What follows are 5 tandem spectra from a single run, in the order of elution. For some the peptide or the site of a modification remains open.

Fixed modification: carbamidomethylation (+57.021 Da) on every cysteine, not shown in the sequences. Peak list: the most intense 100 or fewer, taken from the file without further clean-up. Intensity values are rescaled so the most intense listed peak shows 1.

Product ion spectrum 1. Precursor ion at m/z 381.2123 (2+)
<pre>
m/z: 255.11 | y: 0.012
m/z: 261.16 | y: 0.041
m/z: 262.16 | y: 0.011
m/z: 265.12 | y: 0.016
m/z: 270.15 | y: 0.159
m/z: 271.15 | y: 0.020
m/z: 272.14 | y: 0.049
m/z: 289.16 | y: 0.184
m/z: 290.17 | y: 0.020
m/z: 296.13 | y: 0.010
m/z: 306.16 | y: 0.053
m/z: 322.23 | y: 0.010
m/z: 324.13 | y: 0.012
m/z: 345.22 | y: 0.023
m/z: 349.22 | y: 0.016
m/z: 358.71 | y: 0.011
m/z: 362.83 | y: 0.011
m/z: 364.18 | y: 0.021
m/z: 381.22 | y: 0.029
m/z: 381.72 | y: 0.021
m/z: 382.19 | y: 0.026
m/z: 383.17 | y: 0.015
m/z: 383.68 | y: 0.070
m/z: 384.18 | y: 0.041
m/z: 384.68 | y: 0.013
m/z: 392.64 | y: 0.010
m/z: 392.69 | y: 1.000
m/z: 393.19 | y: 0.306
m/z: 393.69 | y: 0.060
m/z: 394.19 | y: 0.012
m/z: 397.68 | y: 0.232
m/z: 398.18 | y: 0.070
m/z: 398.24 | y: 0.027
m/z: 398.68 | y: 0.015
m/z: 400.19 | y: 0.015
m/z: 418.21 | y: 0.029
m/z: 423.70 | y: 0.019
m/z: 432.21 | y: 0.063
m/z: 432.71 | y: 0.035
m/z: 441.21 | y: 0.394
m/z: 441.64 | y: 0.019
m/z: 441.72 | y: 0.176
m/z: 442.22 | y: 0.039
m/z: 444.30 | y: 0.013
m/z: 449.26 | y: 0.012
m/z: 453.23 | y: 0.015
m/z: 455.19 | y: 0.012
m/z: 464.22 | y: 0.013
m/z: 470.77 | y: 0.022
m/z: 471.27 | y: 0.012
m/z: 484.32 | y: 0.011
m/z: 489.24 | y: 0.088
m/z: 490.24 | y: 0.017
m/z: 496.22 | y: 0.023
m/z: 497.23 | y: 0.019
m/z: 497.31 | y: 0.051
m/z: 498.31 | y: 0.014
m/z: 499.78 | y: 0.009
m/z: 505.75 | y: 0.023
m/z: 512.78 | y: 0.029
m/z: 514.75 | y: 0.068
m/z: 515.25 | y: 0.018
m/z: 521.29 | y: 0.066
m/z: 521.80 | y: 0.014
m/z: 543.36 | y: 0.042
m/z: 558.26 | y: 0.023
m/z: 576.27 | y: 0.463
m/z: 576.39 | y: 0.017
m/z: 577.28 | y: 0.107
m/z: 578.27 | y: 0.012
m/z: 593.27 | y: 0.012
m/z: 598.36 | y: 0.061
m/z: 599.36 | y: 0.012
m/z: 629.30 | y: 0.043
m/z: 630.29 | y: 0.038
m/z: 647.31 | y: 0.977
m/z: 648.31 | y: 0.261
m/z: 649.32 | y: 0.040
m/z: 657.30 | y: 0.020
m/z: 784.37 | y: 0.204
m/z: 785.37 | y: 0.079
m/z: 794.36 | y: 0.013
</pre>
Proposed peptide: YTVKPGP, 75% / another sequence or form, 25%
Matched peaks: 265.12 -> b2; 270.15 -> y3; 271.15 -> y3 M+1; 398.24 -> y4; 497.31 -> y5; 598.36 -> y6; 599.36 -> y6 M+1

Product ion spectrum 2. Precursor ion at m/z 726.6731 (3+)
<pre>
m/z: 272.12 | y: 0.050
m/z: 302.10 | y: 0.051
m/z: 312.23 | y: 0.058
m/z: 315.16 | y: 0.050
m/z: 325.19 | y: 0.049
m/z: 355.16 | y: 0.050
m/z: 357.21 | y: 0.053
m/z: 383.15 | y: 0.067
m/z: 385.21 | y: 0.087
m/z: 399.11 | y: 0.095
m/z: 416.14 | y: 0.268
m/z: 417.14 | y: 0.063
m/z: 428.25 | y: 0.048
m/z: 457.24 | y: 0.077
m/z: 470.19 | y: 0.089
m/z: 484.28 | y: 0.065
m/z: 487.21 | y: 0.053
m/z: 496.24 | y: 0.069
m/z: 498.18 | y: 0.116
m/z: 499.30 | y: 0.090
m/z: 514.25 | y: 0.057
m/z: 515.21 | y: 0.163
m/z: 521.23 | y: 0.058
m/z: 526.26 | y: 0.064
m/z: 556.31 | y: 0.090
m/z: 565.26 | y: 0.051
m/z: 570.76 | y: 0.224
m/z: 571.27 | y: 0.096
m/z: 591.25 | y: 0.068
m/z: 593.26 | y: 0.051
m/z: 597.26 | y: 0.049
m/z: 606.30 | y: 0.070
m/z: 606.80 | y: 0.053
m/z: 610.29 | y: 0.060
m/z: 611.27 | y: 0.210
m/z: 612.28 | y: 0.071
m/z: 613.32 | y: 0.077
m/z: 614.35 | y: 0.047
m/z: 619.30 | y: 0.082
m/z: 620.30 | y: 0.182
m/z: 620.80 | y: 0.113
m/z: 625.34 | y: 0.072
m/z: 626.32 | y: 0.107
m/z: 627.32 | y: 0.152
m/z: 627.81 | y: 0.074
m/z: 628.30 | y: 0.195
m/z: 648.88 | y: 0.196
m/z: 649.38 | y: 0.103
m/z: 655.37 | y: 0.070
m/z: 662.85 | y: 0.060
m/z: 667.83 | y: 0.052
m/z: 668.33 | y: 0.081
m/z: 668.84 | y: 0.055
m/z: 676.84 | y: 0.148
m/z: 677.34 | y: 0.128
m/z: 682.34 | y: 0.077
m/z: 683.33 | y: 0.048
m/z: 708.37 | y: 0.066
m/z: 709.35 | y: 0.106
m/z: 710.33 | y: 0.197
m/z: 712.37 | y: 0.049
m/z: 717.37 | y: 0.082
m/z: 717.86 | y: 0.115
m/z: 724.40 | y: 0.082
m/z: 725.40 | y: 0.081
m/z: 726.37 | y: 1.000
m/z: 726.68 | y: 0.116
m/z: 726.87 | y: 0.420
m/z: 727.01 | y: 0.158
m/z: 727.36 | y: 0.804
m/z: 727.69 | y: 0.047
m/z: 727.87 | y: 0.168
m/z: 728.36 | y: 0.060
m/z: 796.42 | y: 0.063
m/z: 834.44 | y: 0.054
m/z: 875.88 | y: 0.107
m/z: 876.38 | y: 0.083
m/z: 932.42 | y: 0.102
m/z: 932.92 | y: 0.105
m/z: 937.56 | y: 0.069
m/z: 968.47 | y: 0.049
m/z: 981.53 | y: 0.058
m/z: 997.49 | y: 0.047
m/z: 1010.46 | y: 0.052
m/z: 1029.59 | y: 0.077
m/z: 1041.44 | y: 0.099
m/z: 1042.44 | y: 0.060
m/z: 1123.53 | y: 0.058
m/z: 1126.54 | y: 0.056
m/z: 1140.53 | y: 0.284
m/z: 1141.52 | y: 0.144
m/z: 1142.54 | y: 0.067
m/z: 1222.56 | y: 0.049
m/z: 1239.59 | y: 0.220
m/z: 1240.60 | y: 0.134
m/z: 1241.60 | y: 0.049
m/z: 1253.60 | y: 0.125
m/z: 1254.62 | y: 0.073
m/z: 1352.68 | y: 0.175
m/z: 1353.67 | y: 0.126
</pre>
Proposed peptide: GTGVISAEDAIEYGYTGPALR + a calcium ion in place of two protons (+37.947 Da) (site open), 40% / another sequence or form, 60%
Matched peaks: 315.16 -> b4; 428.25 -> b5; 614.35 -> y6; 834.44 -> y8; 875.88 -> y16++; 876.38 -> y16++ M+1; 932.42 -> y17++; 932.92 -> y17++ M+1; 997.49 -> y9; 1010.46 -> y19++; 1126.54 -> y10

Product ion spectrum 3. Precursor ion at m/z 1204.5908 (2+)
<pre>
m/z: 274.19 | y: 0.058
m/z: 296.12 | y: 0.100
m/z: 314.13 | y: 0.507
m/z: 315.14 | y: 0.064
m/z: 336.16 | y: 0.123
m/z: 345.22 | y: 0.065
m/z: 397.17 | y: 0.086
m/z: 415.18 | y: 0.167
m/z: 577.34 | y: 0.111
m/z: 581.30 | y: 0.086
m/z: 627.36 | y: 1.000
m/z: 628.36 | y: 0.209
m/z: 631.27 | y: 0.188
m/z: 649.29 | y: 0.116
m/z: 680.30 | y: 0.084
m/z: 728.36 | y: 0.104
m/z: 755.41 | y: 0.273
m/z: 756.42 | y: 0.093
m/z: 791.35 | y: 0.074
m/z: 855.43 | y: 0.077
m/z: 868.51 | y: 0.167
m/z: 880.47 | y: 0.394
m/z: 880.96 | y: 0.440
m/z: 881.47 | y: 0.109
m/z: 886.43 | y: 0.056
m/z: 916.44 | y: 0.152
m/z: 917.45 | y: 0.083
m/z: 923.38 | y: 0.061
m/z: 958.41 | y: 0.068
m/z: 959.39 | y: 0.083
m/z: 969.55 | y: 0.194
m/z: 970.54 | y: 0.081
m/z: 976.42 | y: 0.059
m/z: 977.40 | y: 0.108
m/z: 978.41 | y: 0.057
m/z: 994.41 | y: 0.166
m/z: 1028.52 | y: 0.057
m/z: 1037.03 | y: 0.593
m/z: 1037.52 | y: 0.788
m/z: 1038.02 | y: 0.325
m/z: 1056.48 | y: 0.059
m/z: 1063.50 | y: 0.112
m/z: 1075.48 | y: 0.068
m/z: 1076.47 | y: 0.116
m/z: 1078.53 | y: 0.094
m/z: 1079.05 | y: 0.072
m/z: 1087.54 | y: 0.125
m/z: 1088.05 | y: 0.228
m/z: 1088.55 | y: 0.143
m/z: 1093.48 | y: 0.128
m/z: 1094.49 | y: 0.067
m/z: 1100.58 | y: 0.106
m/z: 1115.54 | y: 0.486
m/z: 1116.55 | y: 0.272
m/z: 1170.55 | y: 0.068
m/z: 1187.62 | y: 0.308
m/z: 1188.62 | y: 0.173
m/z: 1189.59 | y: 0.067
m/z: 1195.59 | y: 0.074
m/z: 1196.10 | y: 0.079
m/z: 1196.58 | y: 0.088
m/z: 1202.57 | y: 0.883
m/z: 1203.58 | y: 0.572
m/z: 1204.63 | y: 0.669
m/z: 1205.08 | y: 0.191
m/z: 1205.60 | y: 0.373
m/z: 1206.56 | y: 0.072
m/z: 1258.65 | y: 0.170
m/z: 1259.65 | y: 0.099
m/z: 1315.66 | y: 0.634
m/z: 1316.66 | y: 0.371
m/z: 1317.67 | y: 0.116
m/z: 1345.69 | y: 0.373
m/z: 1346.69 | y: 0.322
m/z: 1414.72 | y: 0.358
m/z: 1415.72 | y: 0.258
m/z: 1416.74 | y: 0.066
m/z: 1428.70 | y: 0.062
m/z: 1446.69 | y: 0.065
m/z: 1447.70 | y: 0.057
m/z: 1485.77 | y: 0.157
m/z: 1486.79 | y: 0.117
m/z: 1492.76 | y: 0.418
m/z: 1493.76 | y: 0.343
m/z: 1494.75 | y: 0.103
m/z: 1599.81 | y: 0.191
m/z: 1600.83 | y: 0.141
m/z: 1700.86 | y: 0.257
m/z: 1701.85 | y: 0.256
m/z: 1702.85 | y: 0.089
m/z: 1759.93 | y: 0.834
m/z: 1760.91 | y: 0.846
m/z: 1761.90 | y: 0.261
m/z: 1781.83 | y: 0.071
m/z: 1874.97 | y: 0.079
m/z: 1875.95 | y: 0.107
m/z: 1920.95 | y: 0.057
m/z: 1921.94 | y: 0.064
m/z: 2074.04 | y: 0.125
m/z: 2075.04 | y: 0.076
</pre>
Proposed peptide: AYTPTDPGLFSASMTLQPANAVR, 90%
Backbone bonds with an ion: 15 of 22
From protein: Peptidase, M16 (Pitrilysin) family (MXAN_1141, Q1DD72)
Order taken from the database: A1-Y2, P4-T5, P7-L9, P18-N20, V22-R23
Matched peaks: 274.19 -> y2; 296.12 -> internal PTD-H2O; 314.13 -> internal PTD; 315.14 -> internal PTD M+1; 336.16 -> b3; 345.22 -> y3; 415.18 -> internal TPTD; 581.30 -> internal PTDPGL; 627.36 -> y6; 628.36 -> y6 M+1; 631.27 -> b6-H2O; 649.29 -> b6; 755.41 -> y7; 756.42 -> y7 M+1; 868.51 -> y8; 880.47 -> y17++; 880.96 -> y17++ M+1; 881.47 -> y17++ M+2; 916.44 -> b9; 917.45 -> b9 M+1; 969.55 -> y9; 1037.03 -> y20++; 1063.50 -> b10; 1078.53 -> y21-H2O++; 1079.05 -> y21-NH3++; 1087.54 -> y21++; 1088.05 -> y21++ M+1; 1088.55 -> y21++ M+2; 1100.58 -> y10; 1187.62 -> y11; 1188.62 -> y11 M+1; 1195.59 -> parent-H2O++; 1258.65 -> y12; 1259.65 -> y12 M+1; 1345.69 -> y13; 1346.69 -> y13 M+1; 1492.76 -> y14; 1493.76 -> y14 M+1; 1494.75 -> y14 M+2; 1759.93 -> y17; 1781.83 -> b17; 1874.97 -> y18

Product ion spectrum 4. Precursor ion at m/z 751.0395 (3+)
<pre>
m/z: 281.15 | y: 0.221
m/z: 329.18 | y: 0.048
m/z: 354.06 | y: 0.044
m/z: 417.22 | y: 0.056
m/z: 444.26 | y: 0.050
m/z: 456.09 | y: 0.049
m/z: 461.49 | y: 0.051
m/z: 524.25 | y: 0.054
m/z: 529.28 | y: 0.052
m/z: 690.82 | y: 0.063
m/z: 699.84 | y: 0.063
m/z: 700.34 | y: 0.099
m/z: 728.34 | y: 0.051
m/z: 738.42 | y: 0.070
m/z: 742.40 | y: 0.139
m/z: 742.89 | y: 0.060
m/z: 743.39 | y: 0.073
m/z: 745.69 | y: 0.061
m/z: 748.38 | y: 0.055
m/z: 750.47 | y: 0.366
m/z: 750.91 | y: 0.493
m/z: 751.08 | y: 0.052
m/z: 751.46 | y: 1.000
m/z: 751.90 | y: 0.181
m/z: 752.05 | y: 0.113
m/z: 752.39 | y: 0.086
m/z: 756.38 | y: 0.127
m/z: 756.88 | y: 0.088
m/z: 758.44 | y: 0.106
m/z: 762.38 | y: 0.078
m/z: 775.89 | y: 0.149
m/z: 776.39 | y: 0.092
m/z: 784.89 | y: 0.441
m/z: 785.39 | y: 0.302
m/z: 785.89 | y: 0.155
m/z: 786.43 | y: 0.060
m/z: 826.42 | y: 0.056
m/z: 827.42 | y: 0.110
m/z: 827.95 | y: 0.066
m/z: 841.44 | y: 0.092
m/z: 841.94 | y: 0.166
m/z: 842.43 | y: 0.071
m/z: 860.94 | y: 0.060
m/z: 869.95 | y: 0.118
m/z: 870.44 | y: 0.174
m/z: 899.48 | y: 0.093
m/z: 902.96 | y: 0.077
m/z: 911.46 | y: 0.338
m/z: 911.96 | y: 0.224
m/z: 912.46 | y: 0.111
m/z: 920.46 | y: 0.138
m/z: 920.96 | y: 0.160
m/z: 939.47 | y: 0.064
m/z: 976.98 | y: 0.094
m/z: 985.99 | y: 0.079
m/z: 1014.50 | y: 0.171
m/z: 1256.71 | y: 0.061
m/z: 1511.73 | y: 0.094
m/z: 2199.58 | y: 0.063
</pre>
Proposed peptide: FGGPIGDVRDPETGLGIGTMVY, 90%
Backbone bonds with an ion: 10 of 21
From protein: Antifreeze protein (MXAN_5582, Q1D0V2)
Order taken from the database: F1-G6, D7-R9, P11-G14, V21-Y22
Matched peaks: 281.15 -> y2; 529.28 -> b6; 699.84 -> b14++; 700.34 -> b14++ M+1; 756.38 -> b15++; 756.88 -> b15++ M+1; 775.89 -> b16-H2O++; 776.39 -> b16-H2O++ M+1; 784.89 -> b16++; 785.39 -> b16++ M+1; 785.89 -> b16++ M+2; 841.44 -> b17++; 841.94 -> b17++ M+1; 842.43 -> b17++ M+2; 860.94 -> b18-H2O++; 869.95 -> b18++; 899.48 -> b9; 911.46 -> b19-H2O++; 911.96 -> b19-H2O++ M+1; 912.46 -> b19-H2O++ M+2; 920.46 -> b19++; 920.96 -> b19++ M+1; 976.98 -> b20-H2O++; 985.99 -> b20++; 1014.50 -> b10; 1511.73 -> b15

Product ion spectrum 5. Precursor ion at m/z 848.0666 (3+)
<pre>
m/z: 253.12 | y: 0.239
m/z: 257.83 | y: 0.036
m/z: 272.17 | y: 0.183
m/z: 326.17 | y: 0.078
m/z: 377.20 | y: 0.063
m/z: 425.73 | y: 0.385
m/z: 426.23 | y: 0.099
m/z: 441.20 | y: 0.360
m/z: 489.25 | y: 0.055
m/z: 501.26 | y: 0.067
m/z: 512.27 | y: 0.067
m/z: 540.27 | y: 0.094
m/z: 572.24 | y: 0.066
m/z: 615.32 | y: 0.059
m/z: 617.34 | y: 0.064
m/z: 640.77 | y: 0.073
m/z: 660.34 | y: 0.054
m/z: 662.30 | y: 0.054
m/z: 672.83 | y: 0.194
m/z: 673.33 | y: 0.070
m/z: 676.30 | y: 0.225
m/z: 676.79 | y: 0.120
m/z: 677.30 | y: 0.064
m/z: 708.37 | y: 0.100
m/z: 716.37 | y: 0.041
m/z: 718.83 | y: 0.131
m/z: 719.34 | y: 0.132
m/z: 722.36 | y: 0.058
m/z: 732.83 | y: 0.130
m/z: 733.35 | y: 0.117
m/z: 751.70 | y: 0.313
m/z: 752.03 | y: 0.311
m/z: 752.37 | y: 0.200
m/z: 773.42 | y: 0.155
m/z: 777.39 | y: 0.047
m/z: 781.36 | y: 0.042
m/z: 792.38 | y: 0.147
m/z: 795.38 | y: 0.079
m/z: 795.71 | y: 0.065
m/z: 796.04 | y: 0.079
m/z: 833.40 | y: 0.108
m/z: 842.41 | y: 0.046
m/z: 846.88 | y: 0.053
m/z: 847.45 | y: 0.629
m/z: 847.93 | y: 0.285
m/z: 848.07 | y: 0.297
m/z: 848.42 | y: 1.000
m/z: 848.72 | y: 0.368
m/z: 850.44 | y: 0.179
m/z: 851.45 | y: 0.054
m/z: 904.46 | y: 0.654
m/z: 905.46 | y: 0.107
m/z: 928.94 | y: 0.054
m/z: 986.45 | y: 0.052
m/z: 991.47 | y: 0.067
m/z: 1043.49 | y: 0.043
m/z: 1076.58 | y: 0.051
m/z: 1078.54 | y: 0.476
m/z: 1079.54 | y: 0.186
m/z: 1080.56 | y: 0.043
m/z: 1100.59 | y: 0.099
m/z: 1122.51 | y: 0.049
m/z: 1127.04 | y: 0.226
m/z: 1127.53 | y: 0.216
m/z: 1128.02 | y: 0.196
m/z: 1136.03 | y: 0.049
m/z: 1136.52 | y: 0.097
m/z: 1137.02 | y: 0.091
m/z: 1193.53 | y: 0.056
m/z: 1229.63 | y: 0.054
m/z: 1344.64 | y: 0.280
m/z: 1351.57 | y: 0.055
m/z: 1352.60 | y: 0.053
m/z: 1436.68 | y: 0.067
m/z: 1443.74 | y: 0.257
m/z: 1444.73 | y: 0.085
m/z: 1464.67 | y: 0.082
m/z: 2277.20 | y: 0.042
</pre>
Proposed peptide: SAMPALDLGMPSAAIPMPPPSAEPR plus a potassium ion in place of a proton (+37.956 Da), site not determined, 40% / another sequence or form, 60%
Matched peaks: 272.17 -> y2; 377.20 -> y7++; 425.73 -> y8++; 426.23 -> y8++ M+1; 751.70 -> y22+++; 752.03 -> y22+++ M+1; 752.37 -> y22+++ M+2; 795.38 -> y23+++; 833.40 -> y8-NH3; 842.41 -> parent-NH3+++; 850.44 -> y8; 851.45 -> y8 M+1; 986.45 -> y19++; 1078.54 -> y10; 1079.54 -> y10 M+1; 1080.56 -> y10 M+2; 1127.04 -> y22++; 1351.57 -> b14; 1464.67 -> b15

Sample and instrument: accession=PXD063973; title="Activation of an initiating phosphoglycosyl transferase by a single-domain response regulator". The sample derives from Myxococcus xanthus DK 1622. The study asks how the phosphorylated single-domain response regulator EpsW activates exopolysaccharide biosynthesis in Myxococcus xanthus. It compares whole-cell proteomes of an epsW deletion mutant and wild type, and uses MiniTurbo proximity labelling (mTurbo-EpsW versus an sfGFP-mTurbo control) in wild type, difE and difD difG mutant backgrounds to find EpsW interaction partners. Recorded for this sample: strain: DK1622 background; material: cells. Cleavage enzyme: trypsin. Measured on Orbitrap Exploris 480 (HCD).